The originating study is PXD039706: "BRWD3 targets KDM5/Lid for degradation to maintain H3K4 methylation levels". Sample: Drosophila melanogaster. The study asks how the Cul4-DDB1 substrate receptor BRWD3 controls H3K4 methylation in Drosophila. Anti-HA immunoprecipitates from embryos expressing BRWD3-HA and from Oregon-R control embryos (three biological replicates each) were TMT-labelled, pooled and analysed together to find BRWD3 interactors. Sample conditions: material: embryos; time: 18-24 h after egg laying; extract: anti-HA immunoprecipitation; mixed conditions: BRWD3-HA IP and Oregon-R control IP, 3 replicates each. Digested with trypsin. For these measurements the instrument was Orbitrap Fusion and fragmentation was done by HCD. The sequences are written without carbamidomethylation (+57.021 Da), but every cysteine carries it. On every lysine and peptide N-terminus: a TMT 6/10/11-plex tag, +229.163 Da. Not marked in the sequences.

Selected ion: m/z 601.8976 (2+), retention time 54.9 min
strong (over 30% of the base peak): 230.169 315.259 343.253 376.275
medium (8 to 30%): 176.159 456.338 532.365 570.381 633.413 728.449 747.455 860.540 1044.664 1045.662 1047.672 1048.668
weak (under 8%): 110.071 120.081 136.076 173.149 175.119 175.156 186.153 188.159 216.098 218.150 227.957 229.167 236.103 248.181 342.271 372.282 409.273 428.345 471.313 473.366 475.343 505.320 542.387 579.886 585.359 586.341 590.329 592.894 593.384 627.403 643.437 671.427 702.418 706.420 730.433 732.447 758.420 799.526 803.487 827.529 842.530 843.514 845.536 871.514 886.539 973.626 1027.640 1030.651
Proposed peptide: IINTGVK 99%
Calculated mass: 1201.7800 Da
Error: +0.5 ppm
Matched intensity: 66%
Cleavages seen: 6 of 6
Taxon: Drosophila melanogaster
Labelled peaks: 216.098 [internal-NT]; 230.169 [whole tag]; 315.259 [a1]; 343.253 [b1]; 376.275 [y1]; 428.345 [a2]; 456.338 [b2]; 475.343 [y2]; 532.365 [y3]; 542.387 [a3]; 570.381 [b3]; 592.894 [precursor-H2O 2+]; 593.384 [precursor-NH3 2+]; 633.413 [y4]; 643.437 [a4]; 671.427 [b4]; 728.449 [b5]; 730.433 [y5-NH3]; 747.455 [y5]; 842.530 [y6-H2O]; 843.514 [y6-NH3]; 860.540 [y6]